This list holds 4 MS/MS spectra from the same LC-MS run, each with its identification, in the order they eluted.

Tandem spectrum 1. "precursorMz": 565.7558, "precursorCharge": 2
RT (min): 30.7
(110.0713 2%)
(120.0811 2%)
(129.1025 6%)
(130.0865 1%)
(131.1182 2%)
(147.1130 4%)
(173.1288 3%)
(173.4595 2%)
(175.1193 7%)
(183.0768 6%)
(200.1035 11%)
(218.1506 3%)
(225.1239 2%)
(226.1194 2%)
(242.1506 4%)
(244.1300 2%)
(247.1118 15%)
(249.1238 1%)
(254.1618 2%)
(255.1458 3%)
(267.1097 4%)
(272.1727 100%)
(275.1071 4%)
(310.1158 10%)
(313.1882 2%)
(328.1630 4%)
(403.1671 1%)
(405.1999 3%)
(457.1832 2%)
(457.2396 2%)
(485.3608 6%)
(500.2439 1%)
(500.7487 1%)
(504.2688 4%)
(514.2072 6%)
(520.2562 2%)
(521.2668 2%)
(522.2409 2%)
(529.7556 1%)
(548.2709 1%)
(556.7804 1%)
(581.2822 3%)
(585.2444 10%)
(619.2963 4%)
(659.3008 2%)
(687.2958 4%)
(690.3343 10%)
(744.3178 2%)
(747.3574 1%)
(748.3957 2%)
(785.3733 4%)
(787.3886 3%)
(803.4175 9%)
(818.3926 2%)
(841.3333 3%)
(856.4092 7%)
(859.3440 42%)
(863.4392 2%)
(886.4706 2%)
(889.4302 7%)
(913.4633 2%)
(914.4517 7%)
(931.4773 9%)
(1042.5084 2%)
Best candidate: C[+58.0055]IAGFHGDPR
Reliability: 0.90
Other contenders: none close
Interpreted peaks:
(110.0713 2%) <imm(H)>
(120.0811 2%) <imm(F)>
(129.1025 6%) <none>
(130.0865 1%) <none>
(131.1182 2%) <none>
(147.1130 4%) <none>
(173.1288 3%) <none>
(173.4595 2%) <none>
(175.1193 7%) <y1>
(183.0768 6%) <none>
(200.1035 11%) <none>
(218.1506 3%) <none>
(225.1239 2%) <none>
(226.1194 2%) <none>
(242.1506 4%) <IAG internal>
(244.1300 2%) <none>
(247.1118 15%) <a2>
(249.1238 1%) <none>
(254.1618 2%) <y2-H2O>
(255.1458 3%) <y2-NH3>
(267.1097 4%) <none>
(272.1727 100%) <y2>
(275.1071 4%) <b2>
(310.1158 10%) <HGD internal>
(313.1882 2%) <none>
(328.1630 4%) <none>
(403.1671 1%) <b4>
(405.1999 3%) <none>
(457.1832 2%) <FHGD internal>
(457.2396 2%) <none>
(485.3608 6%) <none>
(500.2439 1%) <none>
(500.7487 1%) <none>
(504.2688 4%) <none>
(514.2072 6%) <none>
(520.2562 2%) <none>
(521.2668 2%) <none>
(522.2409 2%) <none>
(529.7556 1%) <none>
(548.2709 1%) <none>
(556.7804 1%) <none>
(581.2822 3%) <y5>
(585.2444 10%) <none>
(619.2963 4%) <none>
(659.3008 2%) <a6>
(687.2958 4%) <b6>
(690.3343 10%) <none>
(744.3178 2%) <b7>
(747.3574 1%) <none>
(748.3957 2%) <none>
(785.3733 4%) <y7>
(787.3886 3%) <none>
(803.4175 9%) <none>
(818.3926 2%) <none>
(841.3333 3%) <b8-H2O>
(856.4092 7%) <y8>
(859.3440 42%) <b8>
(863.4392 2%) <none>
(886.4706 2%) <none>
(889.4302 7%) <none>
(913.4633 2%) <none>
(914.4517 7%) <none>
(931.4773 9%) <none>
(1042.5084 2%) <none>

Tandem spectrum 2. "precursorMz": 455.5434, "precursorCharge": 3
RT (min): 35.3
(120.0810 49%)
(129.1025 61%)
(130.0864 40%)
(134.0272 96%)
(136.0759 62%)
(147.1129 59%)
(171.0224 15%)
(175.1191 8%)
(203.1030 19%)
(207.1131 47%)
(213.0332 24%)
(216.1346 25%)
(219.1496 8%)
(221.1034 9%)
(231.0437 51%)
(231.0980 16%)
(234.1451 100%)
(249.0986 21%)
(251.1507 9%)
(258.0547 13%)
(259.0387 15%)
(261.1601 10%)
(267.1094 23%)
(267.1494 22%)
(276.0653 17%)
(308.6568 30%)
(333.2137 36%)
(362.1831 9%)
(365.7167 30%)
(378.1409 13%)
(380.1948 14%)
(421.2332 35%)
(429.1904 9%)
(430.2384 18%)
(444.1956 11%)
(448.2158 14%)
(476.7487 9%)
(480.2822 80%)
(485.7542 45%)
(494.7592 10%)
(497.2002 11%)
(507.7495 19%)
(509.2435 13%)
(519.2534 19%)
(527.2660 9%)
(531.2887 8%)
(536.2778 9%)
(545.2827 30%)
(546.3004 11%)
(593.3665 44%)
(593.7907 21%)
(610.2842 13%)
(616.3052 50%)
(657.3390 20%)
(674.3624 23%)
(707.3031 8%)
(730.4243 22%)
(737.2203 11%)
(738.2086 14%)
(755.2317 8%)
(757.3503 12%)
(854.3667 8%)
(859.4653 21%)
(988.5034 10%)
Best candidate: C[+58.0055]NTEEHIFVSK
Reliability: 0.90
Other contenders: none close
Interpreted peaks:
(120.0810 49%) <imm(F)>
(129.1025 61%) <y1-H2O>
(130.0864 40%) <y1-NH3>
(134.0272 96%) <a1>
(136.0759 62%) <none>
(147.1129 59%) <y1>
(171.0224 15%) <none>
(175.1191 8%) <none>
(203.1030 19%) <TE-CO internal>
(207.1131 47%) <none>
(213.0332 24%) <none>
(216.1346 25%) <y2-H2O>
(219.1496 8%) <none>
(221.1034 9%) <none>
(231.0437 51%) <none>
(231.0980 16%) <TE internal>
(234.1451 100%) <y2>
(249.0986 21%) <EH-H2O internal>
(251.1507 9%) <HI internal>
(258.0547 13%) <b2-H2O>
(259.0387 15%) <b2-NH3>
(261.1601 10%) <IF internal>
(267.1094 23%) <EH internal>
(267.1494 22%) <none>
(276.0653 17%) <b2>
(308.6568 30%) <none>
(333.2137 36%) <y3>
(362.1831 9%) <EHI-H2O internal>
(365.7167 30%) <y6^2>
(378.1409 13%) <none>
(380.1948 14%) <EHI internal>
(421.2332 35%) <y7-H2O^2>
(429.1904 9%) <none>
(430.2384 18%) <y7^2>
(444.1956 11%) <none>
(448.2158 14%) <none>
(476.7487 9%) <none>
(480.2822 80%) <y4>
(485.7542 45%) <y8-H2O^2>
(494.7592 10%) <y8^2>
(497.2002 11%) <TEEH internal>
(507.7495 19%) <none>
(509.2435 13%) <EEHI internal>
(519.2534 19%) <none>
(527.2660 9%) <EHIF internal>
(531.2887 8%) <none>
(536.2778 9%) <y9-H2O^2>
(545.2827 30%) <y9^2>
(546.3004 11%) <none>
(593.3665 44%) <y5>
(593.7907 21%) <y10-NH3^2>
(610.2842 13%) <none>
(616.3052 50%) <none>
(657.3390 20%) <none>
(674.3624 23%) <none>
(707.3031 8%) <none>
(730.4243 22%) <y6>
(737.2203 11%) <none>
(738.2086 14%) <none>
(755.2317 8%) <b6-NH3>
(757.3503 12%) <none>
(854.3667 8%) <none>
(859.4653 21%) <y7>
(988.5034 10%) <y8>

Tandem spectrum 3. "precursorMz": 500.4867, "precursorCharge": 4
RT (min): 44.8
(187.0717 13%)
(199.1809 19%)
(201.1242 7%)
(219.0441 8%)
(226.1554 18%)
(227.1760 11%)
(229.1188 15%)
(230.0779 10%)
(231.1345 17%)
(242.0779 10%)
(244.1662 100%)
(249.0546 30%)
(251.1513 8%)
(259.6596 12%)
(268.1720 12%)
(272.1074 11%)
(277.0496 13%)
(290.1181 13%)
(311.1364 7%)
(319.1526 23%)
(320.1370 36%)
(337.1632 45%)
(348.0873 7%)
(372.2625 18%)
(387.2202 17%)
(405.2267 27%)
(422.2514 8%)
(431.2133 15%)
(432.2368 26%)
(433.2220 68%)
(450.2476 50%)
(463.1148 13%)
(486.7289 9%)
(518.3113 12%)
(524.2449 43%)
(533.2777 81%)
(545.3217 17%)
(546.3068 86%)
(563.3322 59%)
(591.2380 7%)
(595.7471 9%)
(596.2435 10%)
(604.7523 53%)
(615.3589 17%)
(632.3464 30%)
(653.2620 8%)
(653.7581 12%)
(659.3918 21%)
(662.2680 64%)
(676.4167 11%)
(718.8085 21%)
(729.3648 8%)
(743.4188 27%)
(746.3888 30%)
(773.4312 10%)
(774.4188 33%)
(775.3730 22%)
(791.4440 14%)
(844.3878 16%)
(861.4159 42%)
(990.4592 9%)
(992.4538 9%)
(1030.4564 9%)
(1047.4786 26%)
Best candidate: QAHILLDC[+58.0055]GEDNVC[+58.0055]KPK
Reliability: 0.90
Other contenders: none close
Interpreted peaks:
(187.0717 13%) <GE internal>
(199.1809 19%) <IL-CO internal>
(201.1242 7%) <LD-CO internal>
(219.0441 8%) <C[+58.0055]G internal>
(226.1554 18%) <y2-H2O>
(227.1760 11%) <IL internal>
(229.1188 15%) <LD internal>
(230.0779 10%) <DN internal>
(231.1345 17%) <none>
(242.0779 10%) <none>
(244.1662 100%) <y2>
(249.0546 30%) <DC[+58.0055]-CO internal>
(251.1513 8%) <HI internal>
(259.6596 12%) <none>
(268.1720 12%) <none>
(272.1074 11%) <none>
(277.0496 13%) <DC[+58.0055] internal>
(290.1181 13%) <C[+58.0055]K internal>
(311.1364 7%) <none>
(319.1526 23%) <b3-H2O>
(320.1370 36%) <b3-NH3>
(337.1632 45%) <b3>
(348.0873 7%) <C[+58.0055]GE internal>
(372.2625 18%) <y3>
(387.2202 17%) <b7-H2O^2>
(405.2267 27%) <none>
(422.2514 8%) <a4>
(431.2133 15%) <y7^2>
(432.2368 26%) <b4-H2O>
(433.2220 68%) <b4-NH3>
(450.2476 50%) <b4>
(463.1148 13%) <DC[+58.0055]GE internal>
(486.7289 9%) <y8-H2O^2>
(518.3113 12%) <none>
(524.2449 43%) <y9^2>
(533.2777 81%) <y4>
(545.3217 17%) <b5-H2O>
(546.3068 86%) <b5-NH3>
(563.3322 59%) <b5>
(591.2380 7%) <none>
(595.7471 9%) <y10-H2O^2>
(596.2435 10%) <y10-NH3^2>
(604.7523 53%) <y10^2>
(615.3589 17%) <none>
(632.3464 30%) <y5>
(653.2620 8%) <y11-H2O^2>
(653.7581 12%) <y11-NH3^2>
(659.3918 21%) <b6-NH3>
(662.2680 64%) <y11^2>
(676.4167 11%) <b6>
(718.8085 21%) <y12^2>
(729.3648 8%) <y6-NH3>
(743.4188 27%) <none>
(746.3888 30%) <y6>
(773.4312 10%) <b7-H2O>
(774.4188 33%) <b7-NH3>
(775.3730 22%) <none>
(791.4440 14%) <b7>
(844.3878 16%) <y7-NH3>
(861.4159 42%) <y7>
(990.4592 9%) <y8>
(992.4538 9%) <b9-NH3>
(1030.4564 9%) <y9-NH3>
(1047.4786 26%) <y9>

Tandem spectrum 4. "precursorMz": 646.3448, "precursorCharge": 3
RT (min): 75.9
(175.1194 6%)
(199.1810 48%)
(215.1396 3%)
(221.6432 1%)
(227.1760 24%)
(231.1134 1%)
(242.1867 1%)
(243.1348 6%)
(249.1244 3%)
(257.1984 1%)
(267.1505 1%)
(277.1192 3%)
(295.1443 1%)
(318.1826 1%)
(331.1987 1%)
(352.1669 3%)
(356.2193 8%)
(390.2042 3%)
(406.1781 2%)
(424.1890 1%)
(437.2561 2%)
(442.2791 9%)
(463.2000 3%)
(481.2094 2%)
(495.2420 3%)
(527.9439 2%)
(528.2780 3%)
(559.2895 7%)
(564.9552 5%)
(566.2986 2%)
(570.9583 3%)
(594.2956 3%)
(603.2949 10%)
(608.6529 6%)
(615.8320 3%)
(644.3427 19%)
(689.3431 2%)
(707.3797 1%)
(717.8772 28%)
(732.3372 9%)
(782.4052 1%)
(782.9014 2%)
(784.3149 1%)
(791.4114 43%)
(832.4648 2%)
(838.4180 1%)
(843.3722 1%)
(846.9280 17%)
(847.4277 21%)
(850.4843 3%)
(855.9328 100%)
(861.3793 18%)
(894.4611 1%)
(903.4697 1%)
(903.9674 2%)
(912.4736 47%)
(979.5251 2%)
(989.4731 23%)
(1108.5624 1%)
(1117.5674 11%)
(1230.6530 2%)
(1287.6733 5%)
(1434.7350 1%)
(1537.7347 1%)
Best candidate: ILEFFGLKKEEC[+58.0055]PAVR
Reliability: 0.90
Other contenders: none close
Interpreted peaks:
(175.1194 6%) <y1>
(199.1810 48%) <a2>
(215.1396 3%) <LE-CO internal>
(221.6432 1%) <y4^2>
(227.1760 24%) <b2>
(231.1134 1%) <none>
(242.1867 1%) <LK internal>
(243.1348 6%) <LE internal>
(249.1244 3%) <EF-CO internal>
(257.1984 1%) <KK internal>
(267.1505 1%) <FF-CO internal>
(277.1192 3%) <EF internal>
(295.1443 1%) <FF internal>
(318.1826 1%) <FGL internal>
(331.1987 1%) <none>
(352.1669 3%) <FFG internal>
(356.2193 8%) <b3>
(390.2042 3%) <LEF internal>
(406.1781 2%) <EFF-H2O internal>
(424.1890 1%) <EFF internal>
(437.2561 2%) <none>
(442.2791 9%) <y4>
(463.2000 3%) <none>
(481.2094 2%) <EFFG internal>
(495.2420 3%) <y8^2>
(527.9439 2%) <y13^3>
(528.2780 3%) <y13^3 13C>
(559.2895 7%) <y9^2>
(564.9552 5%) <none>
(566.2986 2%) <none>
(570.9583 3%) <y14^3>
(594.2956 3%) <none>
(603.2949 10%) <y5>
(608.6529 6%) <y15^3>
(615.8320 3%) <y10^2>
(644.3427 19%) <y11^2>
(689.3431 2%) <none>
(707.3797 1%) <b6>
(717.8772 28%) <y12^2>
(732.3372 9%) <y6>
(782.4052 1%) <y13-H2O^2>
(782.9014 2%) <y13-NH3^2>
(784.3149 1%) <none>
(791.4114 43%) <y13^2>
(832.4648 2%) <none>
(838.4180 1%) <none>
(843.3722 1%) <y7-H2O>
(846.9280 17%) <y14-H2O^2>
(847.4277 21%) <y14-NH3^2>
(850.4843 3%) <none>
(855.9328 100%) <y14^2>
(861.3793 18%) <y7>
(894.4611 1%) <none>
(903.4697 1%) <y15-H2O^2>
(903.9674 2%) <y15-NH3^2>
(912.4736 47%) <y15^2>
(979.5251 2%) <none>
(989.4731 23%) <y8>
(1108.5624 1%) <none>
(1117.5674 11%) <y9>
(1230.6530 2%) <y10>
(1287.6733 5%) <y11>
(1434.7350 1%) <y12>
(1537.7347 1%) <none>

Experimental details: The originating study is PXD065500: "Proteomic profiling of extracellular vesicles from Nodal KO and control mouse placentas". Taxonomy: Mus musculus. Recorded for this sample: material: placental extracellular vesicles; time: embryonic day 10.5; extract: size exclusion chromatography EVs, gel band. The proteins were cleaved with trypsin. Acquired on Orbitrap Fusion.